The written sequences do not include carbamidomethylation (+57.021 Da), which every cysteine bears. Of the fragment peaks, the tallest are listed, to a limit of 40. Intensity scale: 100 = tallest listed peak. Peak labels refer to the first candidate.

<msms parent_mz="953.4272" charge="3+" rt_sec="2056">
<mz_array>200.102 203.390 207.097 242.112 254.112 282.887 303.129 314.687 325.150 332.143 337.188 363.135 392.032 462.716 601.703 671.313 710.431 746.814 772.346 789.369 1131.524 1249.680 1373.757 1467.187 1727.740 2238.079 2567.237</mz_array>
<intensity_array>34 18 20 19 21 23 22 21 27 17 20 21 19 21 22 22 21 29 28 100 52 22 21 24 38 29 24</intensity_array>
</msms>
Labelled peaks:
  207.097 y2
  789.369 y8
  1131.524 y12
  200.102 b2
  1727.740 b18
  303.129 y3-H2O
  772.346 y8-NH3
  242.112 PGS internal
Peptide candidates:
  AQTSPASHEGSVSDSSAQPSSAPGSINNST	weak

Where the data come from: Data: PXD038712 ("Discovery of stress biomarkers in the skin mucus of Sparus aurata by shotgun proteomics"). The sample analysed here came from Sparus aurata. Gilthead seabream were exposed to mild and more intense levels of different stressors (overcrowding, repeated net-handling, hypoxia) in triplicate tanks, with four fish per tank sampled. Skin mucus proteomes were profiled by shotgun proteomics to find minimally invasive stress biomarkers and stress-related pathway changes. Sample conditions: material: skin mucus; treatment: hypoxia. The proteins had been digested by trypsin. Spectra from Q Exactive.